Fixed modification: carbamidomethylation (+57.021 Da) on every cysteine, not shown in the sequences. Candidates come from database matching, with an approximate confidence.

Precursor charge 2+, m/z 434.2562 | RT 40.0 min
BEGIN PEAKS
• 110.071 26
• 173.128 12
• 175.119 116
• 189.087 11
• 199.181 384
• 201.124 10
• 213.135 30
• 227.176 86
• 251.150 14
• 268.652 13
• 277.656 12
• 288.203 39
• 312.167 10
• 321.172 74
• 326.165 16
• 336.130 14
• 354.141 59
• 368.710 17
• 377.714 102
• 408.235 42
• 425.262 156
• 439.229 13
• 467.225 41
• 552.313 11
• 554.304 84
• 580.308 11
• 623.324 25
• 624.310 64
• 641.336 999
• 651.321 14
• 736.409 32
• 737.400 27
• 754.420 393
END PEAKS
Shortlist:
#1 ILSEHLR (0.99)
Modifications: none | Calculated monoisotopic mass: 866.4974 Da | Precursor error: +0.5 ppm | Share of listed intensity explained: 97% | Backbone bonds with an ion: 6 of 6 | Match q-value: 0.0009 | Protein match: DNA-directed RNA polymerase subunit alpha (rpoA, A0A857DEH5) | Organism: Dehalobacter restrictus
Ion assignments:
110.071: imm(H)
173.128: int(LS-CO)
175.119: y1
199.181: a2
201.124: int(LS)
227.176: b2
251.150: int(HL)
268.652: y4-H2O²⁺
277.656: y4²⁺
288.203: y2
312.167: y5-H2O²⁺
321.172: y5²⁺
336.130: int(SEH-H2O)
354.141: int(SEH)
368.710: y6-H2O²⁺
377.714: y6²⁺
408.235: y3-NH3
425.262: y3
467.225: int(LSEH)
552.313: a5
554.304: y4
580.308: b5
623.324: y5-H2O
624.310: y5-NH3
641.336: y5
736.409: y6-H2O
737.400: y6-NH3
754.420: y6

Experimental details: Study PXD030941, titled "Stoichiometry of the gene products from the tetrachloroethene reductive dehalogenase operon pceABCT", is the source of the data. Sample source (organism): Dehalobacter restrictus. Proteins were proteolysed with trypsin. Spectra were acquired by HCD fragmentation; the instrument was Orbitrap Exploris 480.